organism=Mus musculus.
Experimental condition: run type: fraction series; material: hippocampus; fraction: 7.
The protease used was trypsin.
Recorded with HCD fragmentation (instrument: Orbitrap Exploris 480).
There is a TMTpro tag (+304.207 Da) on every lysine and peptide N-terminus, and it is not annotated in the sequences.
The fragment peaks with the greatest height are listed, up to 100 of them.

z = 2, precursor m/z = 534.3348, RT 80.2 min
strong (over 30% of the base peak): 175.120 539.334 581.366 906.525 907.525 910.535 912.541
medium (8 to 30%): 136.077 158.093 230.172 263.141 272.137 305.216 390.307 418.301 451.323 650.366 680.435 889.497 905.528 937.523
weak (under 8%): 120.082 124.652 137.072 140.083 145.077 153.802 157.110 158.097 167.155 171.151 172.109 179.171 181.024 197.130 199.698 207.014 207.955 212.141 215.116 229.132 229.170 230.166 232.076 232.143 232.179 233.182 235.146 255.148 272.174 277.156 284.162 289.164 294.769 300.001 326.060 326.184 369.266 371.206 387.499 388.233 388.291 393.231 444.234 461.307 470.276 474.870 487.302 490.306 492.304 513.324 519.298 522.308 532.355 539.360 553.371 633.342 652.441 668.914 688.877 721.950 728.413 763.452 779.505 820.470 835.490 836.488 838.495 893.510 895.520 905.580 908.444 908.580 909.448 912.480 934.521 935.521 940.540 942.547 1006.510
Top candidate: LYVVGGR (tentative); or IYVVGGR (tentative)
Marked peaks for the leading candidate:
| m/z | ion |
|---|---|
| 175.120 | y1 |
| 232.143 | y2 |
| 289.164 | y3 |
| 388.233 | y4 |
| 487.302 | y5 |
| 650.366 | y6 |
| 418.301 | b1 |
| 581.366 | b2 |
| 680.435 | b3 |
| 779.505 | b4 |
| 157.110 | y1-H2O |
| 158.093 | y1-NH3 |
| 215.116 | y2-NH3 |
| 272.137 | y3-NH3 |
| 371.206 | y4-NH3 |
| 470.276 | y5-NH3 |
| 633.342 | y6-NH3 |
| 390.307 | a1 |
| 553.371 | a2 |
| 652.441 | a3 |
| 136.077 | Imm-Y |
| 305.216 | tag ion |